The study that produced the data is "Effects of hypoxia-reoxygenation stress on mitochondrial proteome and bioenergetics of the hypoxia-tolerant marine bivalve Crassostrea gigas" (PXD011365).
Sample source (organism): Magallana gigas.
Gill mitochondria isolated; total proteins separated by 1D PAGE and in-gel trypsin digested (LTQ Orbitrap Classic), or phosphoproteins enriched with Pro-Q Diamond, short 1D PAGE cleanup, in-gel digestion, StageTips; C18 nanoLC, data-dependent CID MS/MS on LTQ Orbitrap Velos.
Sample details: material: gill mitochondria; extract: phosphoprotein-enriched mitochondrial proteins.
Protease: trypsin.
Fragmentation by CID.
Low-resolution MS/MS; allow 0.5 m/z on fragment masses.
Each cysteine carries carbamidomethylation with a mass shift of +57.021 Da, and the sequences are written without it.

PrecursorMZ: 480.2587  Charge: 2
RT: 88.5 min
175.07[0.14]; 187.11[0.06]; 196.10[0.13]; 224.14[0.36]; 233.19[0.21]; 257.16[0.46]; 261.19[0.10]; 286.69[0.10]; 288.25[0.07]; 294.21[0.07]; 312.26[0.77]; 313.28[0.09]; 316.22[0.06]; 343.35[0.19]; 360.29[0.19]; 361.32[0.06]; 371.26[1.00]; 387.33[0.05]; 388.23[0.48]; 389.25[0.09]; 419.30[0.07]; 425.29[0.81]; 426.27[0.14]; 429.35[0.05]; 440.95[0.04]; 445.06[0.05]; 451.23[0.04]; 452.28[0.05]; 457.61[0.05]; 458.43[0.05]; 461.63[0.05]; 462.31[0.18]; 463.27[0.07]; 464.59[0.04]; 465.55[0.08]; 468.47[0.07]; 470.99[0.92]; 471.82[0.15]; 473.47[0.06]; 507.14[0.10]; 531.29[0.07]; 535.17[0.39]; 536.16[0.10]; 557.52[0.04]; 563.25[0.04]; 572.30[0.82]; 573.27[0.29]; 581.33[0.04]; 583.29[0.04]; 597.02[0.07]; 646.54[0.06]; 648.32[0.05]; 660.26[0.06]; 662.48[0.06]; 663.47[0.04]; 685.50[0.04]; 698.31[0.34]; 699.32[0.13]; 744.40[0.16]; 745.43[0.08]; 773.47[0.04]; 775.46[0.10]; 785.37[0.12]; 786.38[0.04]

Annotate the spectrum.
mz,ion
175.07,y1
257.16,b2-18
286.69,y4^2+
294.21,y2-18
312.26,y2
343.35,y5^2+
360.29,a3
388.23,b3
389.25,b3 13C
425.29,y3
426.27,y3 13C
470.99,precursor-18^2+
535.17,b4
536.16,b4 13C
572.30,y4
573.27,y4 13C
648.32,b5
685.50,y5
785.37,b6
786.38,b6 13C

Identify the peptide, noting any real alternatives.
[Gln->pyro-Glu]-QYIFIHR (95%)